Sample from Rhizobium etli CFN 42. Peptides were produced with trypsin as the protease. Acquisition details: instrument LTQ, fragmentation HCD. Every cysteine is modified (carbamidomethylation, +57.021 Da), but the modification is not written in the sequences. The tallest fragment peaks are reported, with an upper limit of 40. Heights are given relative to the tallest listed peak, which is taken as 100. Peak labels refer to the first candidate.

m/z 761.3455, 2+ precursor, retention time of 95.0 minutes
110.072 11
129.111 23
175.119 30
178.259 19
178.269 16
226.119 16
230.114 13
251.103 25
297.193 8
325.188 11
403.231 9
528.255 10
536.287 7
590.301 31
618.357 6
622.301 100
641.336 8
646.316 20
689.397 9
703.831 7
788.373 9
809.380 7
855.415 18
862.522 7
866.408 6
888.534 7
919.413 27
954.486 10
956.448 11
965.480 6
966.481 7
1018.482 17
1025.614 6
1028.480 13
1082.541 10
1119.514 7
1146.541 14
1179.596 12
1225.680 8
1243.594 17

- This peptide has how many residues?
  13 residues long.

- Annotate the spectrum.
  imm(H) at 110.072; y_1 at 175.119; int PGA at 226.119; a_2 at 251.103; int PGAV at 325.188; y_4 at 528.255; y_11-CH4SO²⁺ at 590.301; y_11²⁺ at 622.301; y_5 at 641.336; y_12²⁺ at 703.831; y_6 at 788.373; y_7-CH4SO at 855.415; y_7 at 919.413; y_8-CH4SO at 954.486; y_8 at 1018.482; y_10-CH4SO at 1082.541; y_10 at 1146.541; y_11-CH4SO at 1179.596; y_11 at 1243.594

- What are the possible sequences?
    DYPGAVMM(ox)ITHDR (95%)

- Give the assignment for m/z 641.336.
  Identity of m/z 641.336: y_5 - the last 5 residues (ITHDR), charge 1+.

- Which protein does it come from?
  Energy-dependent translational throttle protein EttA (ettA, Q2K695), residues 201 to 213.